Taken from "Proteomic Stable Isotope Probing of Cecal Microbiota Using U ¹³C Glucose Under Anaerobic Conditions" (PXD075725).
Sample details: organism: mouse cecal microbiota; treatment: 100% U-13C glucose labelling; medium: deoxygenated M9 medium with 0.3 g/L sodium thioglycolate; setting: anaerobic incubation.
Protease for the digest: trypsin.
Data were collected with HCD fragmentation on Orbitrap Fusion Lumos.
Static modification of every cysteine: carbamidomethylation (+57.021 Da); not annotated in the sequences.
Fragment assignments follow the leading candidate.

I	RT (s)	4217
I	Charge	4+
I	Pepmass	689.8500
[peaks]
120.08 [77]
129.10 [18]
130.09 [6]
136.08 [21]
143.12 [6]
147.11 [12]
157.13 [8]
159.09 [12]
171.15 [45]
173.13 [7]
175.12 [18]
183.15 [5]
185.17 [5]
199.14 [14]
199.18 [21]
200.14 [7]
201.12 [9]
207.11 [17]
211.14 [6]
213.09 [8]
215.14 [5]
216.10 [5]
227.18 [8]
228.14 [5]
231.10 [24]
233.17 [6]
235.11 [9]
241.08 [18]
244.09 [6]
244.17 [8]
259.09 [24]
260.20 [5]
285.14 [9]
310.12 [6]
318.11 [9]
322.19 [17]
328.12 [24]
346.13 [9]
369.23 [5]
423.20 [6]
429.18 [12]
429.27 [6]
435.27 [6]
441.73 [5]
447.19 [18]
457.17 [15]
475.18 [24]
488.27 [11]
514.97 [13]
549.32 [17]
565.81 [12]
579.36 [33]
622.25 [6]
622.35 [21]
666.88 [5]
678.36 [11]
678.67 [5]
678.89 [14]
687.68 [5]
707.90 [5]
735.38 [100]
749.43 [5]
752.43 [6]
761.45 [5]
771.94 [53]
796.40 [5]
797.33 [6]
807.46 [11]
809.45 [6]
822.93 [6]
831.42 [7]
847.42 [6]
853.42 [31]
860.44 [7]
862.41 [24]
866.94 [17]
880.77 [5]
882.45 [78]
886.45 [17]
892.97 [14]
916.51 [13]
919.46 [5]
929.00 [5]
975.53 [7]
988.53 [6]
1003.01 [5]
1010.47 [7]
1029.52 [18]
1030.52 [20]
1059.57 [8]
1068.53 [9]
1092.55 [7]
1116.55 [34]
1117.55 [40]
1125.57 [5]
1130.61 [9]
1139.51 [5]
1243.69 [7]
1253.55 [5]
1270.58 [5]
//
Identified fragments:
147.11: y_1
260.20: y_2
860.44: y_7
988.53: y_8
1059.57: y_9
1130.61: y_10
565.81: y_10^2
1243.69: y_11
622.35: y_11^2
678.89: y_12^2
752.43: y_13^2
809.45: y_14^2
1003.01: y_17^2
1068.53: y_18^2
853.42: y_22^3
886.45: y_23^3
199.14: b_2
1010.47: b_9
1139.51: b_10
1253.55: b_11
129.10: y_1-18
130.09: y_1-17
171.15: a_2
310.12: internal GDH
423.20: internal GDHL
120.08: imm. F
First choice: VVGDHLMEEENFIIAAKDNEELLK
Probability: 0.99
Other contenders: none in contention
Modifications: none
Chemical formula: C121H194N30O41S
Theoretical neutral mass: 2755.3738 Da
Mass error: -1.1 ppm
Share of listed intensity explained: 26%
Bond coverage: 15 of 23
Neutral mass: 2755.371 Da
Order taken from the database: G3-L6, D18-L22